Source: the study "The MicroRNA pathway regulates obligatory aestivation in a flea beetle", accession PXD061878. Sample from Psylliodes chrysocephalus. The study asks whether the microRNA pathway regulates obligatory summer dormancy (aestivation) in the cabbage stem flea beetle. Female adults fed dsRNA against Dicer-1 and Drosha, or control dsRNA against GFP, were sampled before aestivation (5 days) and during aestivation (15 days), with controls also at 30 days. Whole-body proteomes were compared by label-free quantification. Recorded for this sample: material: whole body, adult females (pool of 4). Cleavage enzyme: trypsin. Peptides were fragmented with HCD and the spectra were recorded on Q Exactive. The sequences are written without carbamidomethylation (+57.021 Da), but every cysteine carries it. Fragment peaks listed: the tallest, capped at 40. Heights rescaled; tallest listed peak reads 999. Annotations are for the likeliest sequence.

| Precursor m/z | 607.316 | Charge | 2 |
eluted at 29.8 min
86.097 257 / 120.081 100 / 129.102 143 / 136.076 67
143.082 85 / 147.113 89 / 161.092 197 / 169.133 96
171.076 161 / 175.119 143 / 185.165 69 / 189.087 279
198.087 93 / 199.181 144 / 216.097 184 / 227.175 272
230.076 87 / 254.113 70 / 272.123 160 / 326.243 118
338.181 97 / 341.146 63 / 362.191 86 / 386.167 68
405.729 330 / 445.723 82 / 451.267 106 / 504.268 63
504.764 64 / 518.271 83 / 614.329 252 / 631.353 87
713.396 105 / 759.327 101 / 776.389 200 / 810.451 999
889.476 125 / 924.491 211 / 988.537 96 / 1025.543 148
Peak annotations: imm L/I = 86.097; imm Y = 136.076; a2 = 161.092; b2-H2O = 171.076; y1 = 175.119; b2 = 189.087; TN-H2O internal = 198.087; TN internal = 216.097; b3-H2O = 272.123; y2 = 338.181; b4-H2O = 386.167; y6^2+ = 405.729; y3 = 451.267; y8-H2O^2+ = 504.268; y8-NH3^2+ = 504.764; y4 = 614.329; y5 = 713.396; y6 = 810.451; y7 = 924.491; y8 = 1025.543
First choice: TSTNPVYLYR
Match probability: 0.99
Modified residues: none
Formula: C55H84N14O17
Intensity explained: 64%
Source protein: Carboxylesterase type B domain-containing protein (PSYICH_LOCUS13980, A0A9P0D7M9)
Neutral mass: 1212.617 Da
Order not shown by the fragments: T1-S2
Probable second peptide in the scan: ILVIGATGQAGSK, charge 2, m/z 607.86; its peaks: y1 = 147.113; b2 = 227.175; b3 = 326.243; y9 = 776.389; y10 = 889.476; y11 = 988.537